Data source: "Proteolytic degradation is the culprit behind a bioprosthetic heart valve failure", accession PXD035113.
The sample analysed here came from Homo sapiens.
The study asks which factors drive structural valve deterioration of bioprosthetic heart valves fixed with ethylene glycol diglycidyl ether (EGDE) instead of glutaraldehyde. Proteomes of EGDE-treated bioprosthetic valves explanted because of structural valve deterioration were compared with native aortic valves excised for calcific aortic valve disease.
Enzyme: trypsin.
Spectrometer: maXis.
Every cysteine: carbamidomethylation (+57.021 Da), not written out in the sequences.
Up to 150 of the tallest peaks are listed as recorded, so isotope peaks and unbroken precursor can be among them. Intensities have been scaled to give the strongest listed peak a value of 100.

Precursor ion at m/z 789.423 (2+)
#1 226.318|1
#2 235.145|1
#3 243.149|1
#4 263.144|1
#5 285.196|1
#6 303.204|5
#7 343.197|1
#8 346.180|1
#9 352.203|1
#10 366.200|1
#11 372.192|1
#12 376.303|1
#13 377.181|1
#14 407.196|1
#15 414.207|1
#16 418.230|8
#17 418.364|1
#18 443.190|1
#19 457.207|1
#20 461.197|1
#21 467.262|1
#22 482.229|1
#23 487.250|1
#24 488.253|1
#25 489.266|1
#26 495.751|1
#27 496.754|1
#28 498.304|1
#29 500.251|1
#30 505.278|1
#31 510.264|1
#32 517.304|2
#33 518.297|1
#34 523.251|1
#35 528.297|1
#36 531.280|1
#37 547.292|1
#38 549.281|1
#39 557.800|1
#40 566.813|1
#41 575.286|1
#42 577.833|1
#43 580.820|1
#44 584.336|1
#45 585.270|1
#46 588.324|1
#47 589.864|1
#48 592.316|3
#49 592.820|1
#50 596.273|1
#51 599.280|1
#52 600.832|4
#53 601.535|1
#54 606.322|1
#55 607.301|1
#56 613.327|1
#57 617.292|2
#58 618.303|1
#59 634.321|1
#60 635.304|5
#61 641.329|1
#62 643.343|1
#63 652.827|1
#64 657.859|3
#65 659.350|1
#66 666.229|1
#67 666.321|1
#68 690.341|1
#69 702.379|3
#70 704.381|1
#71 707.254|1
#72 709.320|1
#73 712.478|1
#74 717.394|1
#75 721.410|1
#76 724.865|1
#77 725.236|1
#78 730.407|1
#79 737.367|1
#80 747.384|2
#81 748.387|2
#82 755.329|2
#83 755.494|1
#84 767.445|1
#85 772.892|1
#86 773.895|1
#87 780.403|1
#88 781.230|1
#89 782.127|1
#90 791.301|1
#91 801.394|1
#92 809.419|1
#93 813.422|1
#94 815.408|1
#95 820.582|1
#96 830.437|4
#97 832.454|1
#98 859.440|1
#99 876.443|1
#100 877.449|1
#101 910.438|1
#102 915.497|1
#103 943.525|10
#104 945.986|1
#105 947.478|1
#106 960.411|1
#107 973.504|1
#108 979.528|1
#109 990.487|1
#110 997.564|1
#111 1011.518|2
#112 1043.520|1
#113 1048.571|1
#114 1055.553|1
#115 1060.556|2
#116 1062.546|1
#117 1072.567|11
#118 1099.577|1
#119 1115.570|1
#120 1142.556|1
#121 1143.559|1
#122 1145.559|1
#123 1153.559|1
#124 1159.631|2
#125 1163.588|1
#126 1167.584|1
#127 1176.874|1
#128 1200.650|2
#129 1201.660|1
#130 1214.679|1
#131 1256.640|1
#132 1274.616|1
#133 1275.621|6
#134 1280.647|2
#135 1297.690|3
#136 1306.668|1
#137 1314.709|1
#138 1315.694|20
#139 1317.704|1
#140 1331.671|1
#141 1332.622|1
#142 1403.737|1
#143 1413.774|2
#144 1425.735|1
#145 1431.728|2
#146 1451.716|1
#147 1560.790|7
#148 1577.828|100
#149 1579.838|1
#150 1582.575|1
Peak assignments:
| m/z | ion |
|---|---|
| 635.304 | y6 |
| 588.324 | b6 |
| 830.437 | b8 +NK |
| 943.525 | b9 +L |
| 1072.567 | b10 +Q[Deamidated] |
| 1159.631 | b11 +S |
| 1317.704 | b13 +TG |
| 659.350 | b13++ |
| 1431.728 | b14 +N |
| 488.253 | y5-H2O |
| 617.292 | y6-H2O |
| 859.440 | y8-NH3 |
| 973.504 | y9-NH3 |
| 487.250 | y9-NH3++ |
| 813.422 | b8-NH3 |
| 1055.553 | b10-NH3 |
| 1403.737 | a14 |
| 780.403 | precursor-H2O++ |
| 1577.828 | precursor |
ID: INFVGGNKLQ[Deamidated]STGNK
Confidence: low
Not ruled out: INFVGGN[Deamidated]KLQSTGNK - very low
Positional isomers that this scan does not fully resolve.